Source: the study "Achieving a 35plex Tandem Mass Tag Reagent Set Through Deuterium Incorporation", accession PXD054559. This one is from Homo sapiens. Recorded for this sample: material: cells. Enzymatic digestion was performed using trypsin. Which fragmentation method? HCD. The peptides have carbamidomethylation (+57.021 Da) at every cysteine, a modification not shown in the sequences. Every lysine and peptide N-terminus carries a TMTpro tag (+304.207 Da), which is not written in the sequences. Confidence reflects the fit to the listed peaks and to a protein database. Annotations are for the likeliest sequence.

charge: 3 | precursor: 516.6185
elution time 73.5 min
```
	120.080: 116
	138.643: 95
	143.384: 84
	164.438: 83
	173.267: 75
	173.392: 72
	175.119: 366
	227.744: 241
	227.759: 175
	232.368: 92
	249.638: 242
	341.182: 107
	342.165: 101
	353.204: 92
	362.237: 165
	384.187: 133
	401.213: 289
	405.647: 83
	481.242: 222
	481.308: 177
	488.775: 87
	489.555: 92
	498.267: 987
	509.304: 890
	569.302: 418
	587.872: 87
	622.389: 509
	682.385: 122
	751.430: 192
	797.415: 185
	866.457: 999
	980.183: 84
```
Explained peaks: y1 (175.119), y3 (401.213), y4 (498.267), y4^2 (249.638), y5 (569.302), y6 (682.385), y7 (797.415), b1 (362.237), b2 (509.304), b3 (622.389), b4 (751.430), b5 (866.457), y3-NH3 (384.187), y4-NH3 (481.242), a2 (481.308), imm(F) (120.080)
Candidates:
  GFLEDLAPPER	secure
Calculated monoisotopic mass: 1546.8316 Da; Precursor error: +1.3 ppm; Source protein: Nuclear pore complex protein Nup98-Nup96 (NUP98, P52948); Order not shown by the fragments: P9-E10